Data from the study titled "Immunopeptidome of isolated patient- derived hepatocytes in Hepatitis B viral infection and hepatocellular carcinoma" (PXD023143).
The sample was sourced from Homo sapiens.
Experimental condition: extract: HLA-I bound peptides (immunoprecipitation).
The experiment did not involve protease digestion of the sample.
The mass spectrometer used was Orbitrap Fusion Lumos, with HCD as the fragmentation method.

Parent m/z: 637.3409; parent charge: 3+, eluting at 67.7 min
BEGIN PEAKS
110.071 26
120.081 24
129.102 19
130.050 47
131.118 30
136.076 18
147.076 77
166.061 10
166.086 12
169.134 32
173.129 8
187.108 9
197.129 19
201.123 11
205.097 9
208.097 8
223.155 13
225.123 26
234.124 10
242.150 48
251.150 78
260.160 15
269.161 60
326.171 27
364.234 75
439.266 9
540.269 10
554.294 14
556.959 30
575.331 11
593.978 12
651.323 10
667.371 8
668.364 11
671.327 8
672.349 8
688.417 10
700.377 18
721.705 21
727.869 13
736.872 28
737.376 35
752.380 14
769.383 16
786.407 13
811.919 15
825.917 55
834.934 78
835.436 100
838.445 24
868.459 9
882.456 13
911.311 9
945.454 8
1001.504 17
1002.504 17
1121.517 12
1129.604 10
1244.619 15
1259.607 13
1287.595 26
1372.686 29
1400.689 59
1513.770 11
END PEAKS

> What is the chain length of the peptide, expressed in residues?
Residues: 17.

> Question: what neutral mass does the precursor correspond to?
That works out to 1909.001 Da: (m/z − 1.00728) × 3.

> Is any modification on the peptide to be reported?
None.

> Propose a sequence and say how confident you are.
IQPVEVDKYGNIDAVHL (prob. 99%)

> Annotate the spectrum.
| m/z | ion |
|---|---|
| 110.071 | imm(H) |
| 136.076 | imm(Y) |
| 225.123 | b2-NH3 |
| 242.150 | b2 |
| 251.150 | y2-H2O |
| 269.161 | y2 |
| 326.171 | int(PVE) |
| 439.266 | y4 |
| 540.269 | int(PVEVD) |
| 554.294 | y5 |
| 556.959 | y15^3 |
| 667.371 | y6 |
| 668.364 | int(PVEVDK) |
| 672.349 | y12^2 |
| 727.869 | b13-NH3^2 |
| 736.872 | y13^2 |
| 737.376 | y13^2 isotope |
| 786.407 | y14^2 |
| 834.934 | y15^2 |
| 835.436 | y15^2 isotope |
| 838.445 | y8 |
| 1001.504 | y9 |
| 1002.504 | y9 isotope |
| 1244.619 | y11 |